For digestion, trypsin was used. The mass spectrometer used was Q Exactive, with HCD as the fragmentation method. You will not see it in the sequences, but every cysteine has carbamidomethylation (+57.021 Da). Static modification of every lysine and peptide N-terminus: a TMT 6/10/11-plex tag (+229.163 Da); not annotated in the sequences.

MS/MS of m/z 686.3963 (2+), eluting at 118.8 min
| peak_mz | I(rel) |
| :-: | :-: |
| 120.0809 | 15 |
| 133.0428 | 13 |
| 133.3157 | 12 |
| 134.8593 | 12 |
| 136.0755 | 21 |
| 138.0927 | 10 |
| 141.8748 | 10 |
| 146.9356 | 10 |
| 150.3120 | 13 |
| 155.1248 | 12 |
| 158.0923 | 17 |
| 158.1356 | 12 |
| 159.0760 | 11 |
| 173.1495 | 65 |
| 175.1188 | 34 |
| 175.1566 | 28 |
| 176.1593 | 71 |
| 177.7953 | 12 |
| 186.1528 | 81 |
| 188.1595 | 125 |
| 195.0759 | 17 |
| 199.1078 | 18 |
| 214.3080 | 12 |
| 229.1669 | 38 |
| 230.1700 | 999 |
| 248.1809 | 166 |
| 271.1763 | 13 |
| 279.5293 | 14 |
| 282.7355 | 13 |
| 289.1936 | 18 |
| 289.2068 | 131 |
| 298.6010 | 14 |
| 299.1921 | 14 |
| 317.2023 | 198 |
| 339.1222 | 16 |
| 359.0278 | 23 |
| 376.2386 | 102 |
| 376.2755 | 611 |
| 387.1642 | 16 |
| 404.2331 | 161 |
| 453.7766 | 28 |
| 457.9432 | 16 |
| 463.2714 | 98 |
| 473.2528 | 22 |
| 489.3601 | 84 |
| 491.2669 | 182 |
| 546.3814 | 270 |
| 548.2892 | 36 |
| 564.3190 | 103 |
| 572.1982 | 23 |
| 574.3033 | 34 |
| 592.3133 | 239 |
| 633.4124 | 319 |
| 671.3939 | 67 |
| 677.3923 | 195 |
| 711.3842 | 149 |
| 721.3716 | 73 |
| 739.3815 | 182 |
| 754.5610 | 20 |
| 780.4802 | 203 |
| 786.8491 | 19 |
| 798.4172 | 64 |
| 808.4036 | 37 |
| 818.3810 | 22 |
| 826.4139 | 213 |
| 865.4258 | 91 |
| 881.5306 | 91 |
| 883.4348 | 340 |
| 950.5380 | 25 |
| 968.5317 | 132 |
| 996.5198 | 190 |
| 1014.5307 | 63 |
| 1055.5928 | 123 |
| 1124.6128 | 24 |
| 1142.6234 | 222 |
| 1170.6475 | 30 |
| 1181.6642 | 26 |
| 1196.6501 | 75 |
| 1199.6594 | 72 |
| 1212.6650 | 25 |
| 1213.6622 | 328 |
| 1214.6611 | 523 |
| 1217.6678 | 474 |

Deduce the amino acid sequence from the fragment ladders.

For the precursor at m/z 686.3963 in charge state 2+, the neutral mass is 1370.778 Da.

The y-ion series, read from the C-terminus, with a start of 19.018 (water plus a proton):
y1 376.2755: +357.2577 = K(+229.16)
y2 489.3601: +113.0846 = L/I
y3 546.3814: +57.0213 = G
y4 633.4124: +87.0310 = S
y5 780.4802: +147.0678 = F
y6 881.5306: +101.0504 = T
y8 1055.5928: +174.0622 = a gap consistent with S + S
MH+ minus the last y ion: 316.19 = S with the terminal +229.16

b ladder, read from the N-terminal end, beginning with a proton (1.007):
b1 317.2023: +316.1950 = S with the terminal +229.16
b2 404.2331: +87.0308 = S
b3 491.2669: +87.0338 = S
b4 592.3133: +101.0464 = T
b5 739.3815: +147.0682 = F
b6 826.4139: +87.0324 = S
b7 883.4348: +57.0209 = G
b8 996.5198: +113.0850 = L/I
Subtract the last b ion from the whole peptide (MH+, less water): 357.25 = K(+229.16)

Peptide match SSSTFSGIK; calc. mass 1370.781 Da. The masses do not tell L from I, so that choice is not read from the ladders.

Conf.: 0.99
Peak identities:
376.2755: y1
489.3601: y2
546.3814: y3
633.4124: y4
780.4802: y5
881.5306: y6
1055.5928: y8
317.2023: b1
404.2331: b2
491.2669: b3
592.3133: b4
739.3815: b5
826.4139: b6
883.4348: b7
996.5198: b8
473.2528: b3-H2O
574.3033: b4-H2O
721.3716: b5-H2O
808.4036: b6-H2O
865.4258: b7-H2O
289.2068: a1
376.2386: a2
463.2714: a3
564.3190: a4
711.3842: a5
798.4172: a6
677.3923: precursor-H2O^2
120.0809: imm. F
230.1700: tag ion